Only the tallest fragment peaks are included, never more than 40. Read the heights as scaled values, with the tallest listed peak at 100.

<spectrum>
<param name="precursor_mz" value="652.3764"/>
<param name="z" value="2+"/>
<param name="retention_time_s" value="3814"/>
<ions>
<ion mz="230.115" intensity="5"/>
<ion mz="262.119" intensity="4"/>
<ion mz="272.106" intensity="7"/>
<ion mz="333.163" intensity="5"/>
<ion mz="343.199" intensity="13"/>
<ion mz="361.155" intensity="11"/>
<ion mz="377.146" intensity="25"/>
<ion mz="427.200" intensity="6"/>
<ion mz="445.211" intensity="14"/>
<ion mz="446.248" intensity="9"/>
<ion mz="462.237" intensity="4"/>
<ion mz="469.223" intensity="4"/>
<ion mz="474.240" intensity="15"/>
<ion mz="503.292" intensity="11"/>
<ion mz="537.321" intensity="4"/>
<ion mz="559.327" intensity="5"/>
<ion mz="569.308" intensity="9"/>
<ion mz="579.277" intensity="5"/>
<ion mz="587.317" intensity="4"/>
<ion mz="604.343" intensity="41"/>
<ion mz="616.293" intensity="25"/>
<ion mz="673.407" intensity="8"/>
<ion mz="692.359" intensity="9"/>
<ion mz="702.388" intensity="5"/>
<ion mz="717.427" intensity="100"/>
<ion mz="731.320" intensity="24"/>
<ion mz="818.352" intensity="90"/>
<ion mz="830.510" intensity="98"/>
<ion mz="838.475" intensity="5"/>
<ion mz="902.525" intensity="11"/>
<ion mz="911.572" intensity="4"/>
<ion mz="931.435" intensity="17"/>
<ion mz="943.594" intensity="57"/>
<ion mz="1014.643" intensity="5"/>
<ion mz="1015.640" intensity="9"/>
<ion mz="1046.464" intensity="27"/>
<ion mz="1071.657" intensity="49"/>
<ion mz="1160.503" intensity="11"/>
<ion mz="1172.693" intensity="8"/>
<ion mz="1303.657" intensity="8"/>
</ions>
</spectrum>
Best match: MTGALIITNLTR
Estimated confidence: very strong
PTMs: none | Share of listed intensity explained: 57% | Bond coverage: 8 of 11 | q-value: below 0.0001 | Observed mass: 1302.738 Da
What each peak is: 717.427 (y6), 830.510 (y7), 943.594 (y8), 1071.657 (y10), 604.343 (y5), 474.240 (b5), 343.199 (internal-TGAL), 361.155 (b4), 503.292 (y4), 569.308 (b6-18), 1172.693 (y11), 272.106 (b3-18), 559.327 (a6), 230.115 (internal-TGA), 1014.643 (y9), 587.317 (b6), 262.119 (a3)

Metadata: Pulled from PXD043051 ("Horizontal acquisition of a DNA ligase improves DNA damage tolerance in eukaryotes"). The sample was taken from Adineta vaga. Experimental condition: material: whole animal soluble protein extract. Peptides were generated by digestion with trypsin. Run on timsTOF Pro.